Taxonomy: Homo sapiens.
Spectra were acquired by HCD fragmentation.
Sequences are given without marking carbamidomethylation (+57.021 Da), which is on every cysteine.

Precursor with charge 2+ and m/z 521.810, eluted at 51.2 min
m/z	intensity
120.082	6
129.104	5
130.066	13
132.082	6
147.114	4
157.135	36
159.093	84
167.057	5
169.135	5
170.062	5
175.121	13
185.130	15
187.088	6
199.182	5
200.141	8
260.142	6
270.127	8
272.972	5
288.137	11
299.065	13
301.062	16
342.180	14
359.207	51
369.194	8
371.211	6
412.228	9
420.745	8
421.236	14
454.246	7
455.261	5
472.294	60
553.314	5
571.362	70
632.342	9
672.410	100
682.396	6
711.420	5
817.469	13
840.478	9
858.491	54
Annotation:
- 175.121: y1 +R
- 359.207: y3 +PS
- 472.294: y4 +L
- 571.362: y5 +V
- 672.410: y6 +T
- 858.491: y7 +W
- 185.130: b2 +AL
- 371.211: b3 +W
- 342.180: y3-NH3
- 455.261: y4-NH3
- 840.478: y7-H2O
- 420.745: y7-H2O++
- 421.236: y7-NH3++
- 454.246: b4-H2O
- 553.314: b5-H2O
- 157.135: a2
- 260.142: WT-CO internal
- 270.127: WT-H2O internal
- 288.137: WT internal
- 159.093: immonium W
Peptide call: ALWTVLPSR (99%)
Mods: none
Bond coverage: 6 of 8
Protein: UDP-GalNAc:beta-1,3-N-acetylgalactosaminyltransferase 1 (B3GALNT1, O75752)
Residues whose order the peaks leave open: A1-L2, P7-S8